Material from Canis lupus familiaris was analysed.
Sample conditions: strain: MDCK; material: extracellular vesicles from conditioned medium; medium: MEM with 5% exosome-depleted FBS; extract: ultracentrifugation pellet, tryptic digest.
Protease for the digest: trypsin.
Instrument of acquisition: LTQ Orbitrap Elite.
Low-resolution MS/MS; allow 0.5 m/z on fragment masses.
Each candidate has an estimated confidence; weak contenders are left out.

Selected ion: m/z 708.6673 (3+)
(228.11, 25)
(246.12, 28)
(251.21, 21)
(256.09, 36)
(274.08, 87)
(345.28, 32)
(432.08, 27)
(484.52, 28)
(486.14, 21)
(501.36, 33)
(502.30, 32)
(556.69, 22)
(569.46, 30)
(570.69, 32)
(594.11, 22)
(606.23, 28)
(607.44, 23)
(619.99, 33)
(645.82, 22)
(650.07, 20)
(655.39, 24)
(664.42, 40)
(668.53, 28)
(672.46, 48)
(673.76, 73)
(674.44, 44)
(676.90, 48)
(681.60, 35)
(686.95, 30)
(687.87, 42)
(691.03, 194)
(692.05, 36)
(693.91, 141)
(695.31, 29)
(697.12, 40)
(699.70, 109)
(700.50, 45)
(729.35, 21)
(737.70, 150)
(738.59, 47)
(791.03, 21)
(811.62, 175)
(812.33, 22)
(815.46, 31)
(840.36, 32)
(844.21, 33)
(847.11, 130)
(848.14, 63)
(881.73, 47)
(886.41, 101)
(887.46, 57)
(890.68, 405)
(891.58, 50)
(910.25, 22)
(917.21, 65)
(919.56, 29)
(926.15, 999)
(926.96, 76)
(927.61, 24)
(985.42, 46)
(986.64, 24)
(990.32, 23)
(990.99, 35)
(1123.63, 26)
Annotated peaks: a2 (246.12), b2-H2O (256.09), b2 (274.08), b4 (432.08), y14^2 (737.70), y15^2 (811.62), y7 (815.46), y16^2 (847.11), y8 (886.41), y8+i (887.46), y17^2 (890.68), y18^2 (926.15), y9 (985.42)
What it could be:
#1 (cam)-SEASAFGASHHVAYFEASAK [likely, 70%]
#2 SE(cam)ASAFGASHHVAYFEASAK [unlikely, 15%]
The site of the modification is ambiguous.